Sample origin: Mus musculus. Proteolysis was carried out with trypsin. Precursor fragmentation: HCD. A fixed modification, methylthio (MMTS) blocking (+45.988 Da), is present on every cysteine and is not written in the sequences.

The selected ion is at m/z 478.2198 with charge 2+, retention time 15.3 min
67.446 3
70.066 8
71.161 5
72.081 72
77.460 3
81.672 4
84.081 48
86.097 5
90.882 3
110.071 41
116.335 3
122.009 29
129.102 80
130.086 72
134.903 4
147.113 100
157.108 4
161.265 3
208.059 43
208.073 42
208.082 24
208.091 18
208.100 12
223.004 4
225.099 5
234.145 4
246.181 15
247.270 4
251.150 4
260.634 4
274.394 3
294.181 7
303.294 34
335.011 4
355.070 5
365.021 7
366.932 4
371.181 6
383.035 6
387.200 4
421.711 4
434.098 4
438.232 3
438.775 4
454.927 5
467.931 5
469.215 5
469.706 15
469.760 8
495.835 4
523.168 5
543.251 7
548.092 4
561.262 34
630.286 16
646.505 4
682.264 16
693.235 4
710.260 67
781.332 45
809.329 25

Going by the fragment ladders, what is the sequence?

Precursor m/z 478.2198 at 2+ works out to 954.425 Da neutral mass.

b ladder, read from the N-terminal end, beginning with a proton (1.007):
b ion 387.200: +386.193 = a gap that this step does not resolve
b ion 561.262: +174.062 = maybe S + S
b ion 710.260: +148.998 = C(+45.99)
b ion 809.329: +99.069 = V
How far from the last b ion to MH+ minus water? 128.09 = K

Combined: [386.193 Da][174.062 Da]CVK. These steps give only the mass of each gap.

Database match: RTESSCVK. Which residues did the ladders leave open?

386.193: RTE, 386.191 by calculation
174.062: SS, 174.064 by calculation
The peptide's calculated mass is 954.426 Da.

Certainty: 0.90
Annotated peaks: {"72.081": "imm. V", "84.081": "imm. K-NH3", "129.102": "y1-H2O", "130.086": "y1-NH3", "147.113": "y1", "246.181": "y2", "387.200": "b3", "469.215": "parent-H2O(2+)", "469.706": "parent-NH3(2+)", "543.251": "b5-H2O", "561.262": "b5", "682.264": "a6", "693.235": "b6-NH3", "710.260": "b6", "781.332": "a7", "809.329": "b7"}